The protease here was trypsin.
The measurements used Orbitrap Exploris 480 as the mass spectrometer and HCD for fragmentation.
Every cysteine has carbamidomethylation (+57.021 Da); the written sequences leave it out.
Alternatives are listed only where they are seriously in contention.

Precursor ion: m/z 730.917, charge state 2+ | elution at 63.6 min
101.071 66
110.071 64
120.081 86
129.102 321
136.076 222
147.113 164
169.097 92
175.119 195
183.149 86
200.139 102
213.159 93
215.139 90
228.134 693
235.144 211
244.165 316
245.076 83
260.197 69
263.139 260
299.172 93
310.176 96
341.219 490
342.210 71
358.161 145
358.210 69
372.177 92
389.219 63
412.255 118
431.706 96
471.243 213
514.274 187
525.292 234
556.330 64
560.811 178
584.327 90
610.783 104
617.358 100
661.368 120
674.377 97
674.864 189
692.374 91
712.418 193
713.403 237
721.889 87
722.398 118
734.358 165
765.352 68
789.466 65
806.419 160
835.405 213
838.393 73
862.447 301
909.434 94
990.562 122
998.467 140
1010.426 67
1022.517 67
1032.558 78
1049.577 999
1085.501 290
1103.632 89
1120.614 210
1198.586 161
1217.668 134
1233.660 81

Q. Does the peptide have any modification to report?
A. Negative.

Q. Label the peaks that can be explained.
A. 147.113 = y1 +K, 244.165 = y2 +P, 358.210 = y3 +N, 661.368 = y6 +GFV, 789.466 = y7 +K, 1049.577 = y9 +PY, 525.292 = y9++, 1120.614 = y10 +A, 560.811 = y10++, 617.358 = y11++ +L, 674.377 = y12++ +N, 228.134 = b2 +LN, 341.219 = b3 +L, 412.255 = b4 +A, 1103.632 = b10, 1217.668 = b11 +N, 129.102 = y1-H2O, 1032.558 = y9-NH3, 200.139 = a2, 722.398 = p-NH3++, 169.097 = internal AP, 299.172 = internal NLA, 389.219 = internal PYK, 692.374 = internal PYKGFV, 120.081 = imm(F), 136.076 = imm(Y)

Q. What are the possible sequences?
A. {"LNLAPYKGFVNPK": 0.99}
Another precursor seems to contribute: VYLSYTGYPGGQR, charge 2, m/z 730.86; its peaks: 175.119 = y1, 263.139 = b2, 514.274 = y5, 734.358 = y7, 835.405 = y8, 998.467 = y9, 1085.501 = y10, 1198.586 = y11